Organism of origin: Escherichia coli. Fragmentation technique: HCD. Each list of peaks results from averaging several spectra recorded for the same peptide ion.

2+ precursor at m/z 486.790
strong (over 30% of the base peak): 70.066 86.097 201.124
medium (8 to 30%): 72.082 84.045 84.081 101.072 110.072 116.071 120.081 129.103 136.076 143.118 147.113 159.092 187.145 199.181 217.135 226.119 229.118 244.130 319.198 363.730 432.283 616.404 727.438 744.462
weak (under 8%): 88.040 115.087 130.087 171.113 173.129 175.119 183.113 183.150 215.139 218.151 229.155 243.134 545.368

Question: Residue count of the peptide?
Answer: It contains 9 residues.

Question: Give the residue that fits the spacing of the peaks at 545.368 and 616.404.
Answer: Spacing 71.036 -> alanine (A), residue mass 71.037.

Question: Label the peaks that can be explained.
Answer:
| m/z | ion |
|---|---|
| 147.113 | y1 |
| 218.151 | y2 |
| 319.198 | y3 |
| 432.283 | y4 |
| 545.368 | y5 |
| 616.404 | y6 |
| 744.462 | y7 |
| 229.118 | b2 |
| 129.103 | y1-H2O |
| 130.087 | y1-NH3 |
| 727.438 | y7-NH3 |
| 363.730 | y7-H2O++ |
| 88.040 | a1 |
| 201.124 | a2 |
| 187.145 | internal LT-CO |
| 215.139 | internal LT |
| 84.045 | Q-NH3 immonium |
| 84.081 | K-NH3 immonium |
| 86.097 | L/I immonium |
| 101.072 | Q immonium |

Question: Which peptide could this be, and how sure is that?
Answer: DIQAILTAK
Conf.: 99%